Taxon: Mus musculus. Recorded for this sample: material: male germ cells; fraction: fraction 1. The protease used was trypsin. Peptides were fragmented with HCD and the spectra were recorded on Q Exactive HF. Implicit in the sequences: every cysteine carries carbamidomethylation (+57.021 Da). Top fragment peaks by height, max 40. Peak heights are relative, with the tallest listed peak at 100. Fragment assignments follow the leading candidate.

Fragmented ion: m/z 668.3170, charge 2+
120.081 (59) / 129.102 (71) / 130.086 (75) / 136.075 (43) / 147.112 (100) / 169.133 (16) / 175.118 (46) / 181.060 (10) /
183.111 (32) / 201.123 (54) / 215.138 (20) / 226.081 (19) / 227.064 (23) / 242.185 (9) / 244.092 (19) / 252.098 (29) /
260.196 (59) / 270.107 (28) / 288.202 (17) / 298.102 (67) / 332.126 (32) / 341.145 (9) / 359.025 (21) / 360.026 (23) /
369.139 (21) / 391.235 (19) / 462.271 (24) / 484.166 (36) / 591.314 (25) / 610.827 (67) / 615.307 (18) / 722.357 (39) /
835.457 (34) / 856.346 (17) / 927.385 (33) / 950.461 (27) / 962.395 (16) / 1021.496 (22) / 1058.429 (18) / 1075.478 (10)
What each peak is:
y(1) +K 147.112
y(2) +L 260.196
y(3) +M 391.235
y(4) +A 462.271
y(5) +E 591.314
y(6) +M 722.357
y(8) +DI 950.461
y(9) +A 1021.496
b(2) +QN[+0.9840] 244.092
y(1)-18 129.102
y(1)-17 130.086
y(2)-18 242.185
b(2)-18 226.081
b(2)-17 227.064
b(3)-17 298.102
b(4)-17 369.139
b(5)-17 484.166
b(8)-18 856.346
b(9)-18 927.385
b(10)-18 1058.429
internal MEA 332.126
Shortlist: {"QN[+0.9840]AADIMEAMLK": "99%"}
Modified residues: deamidation on N2
Chemical formula: C55H94N14O20S2
Share of listed intensity explained: 58%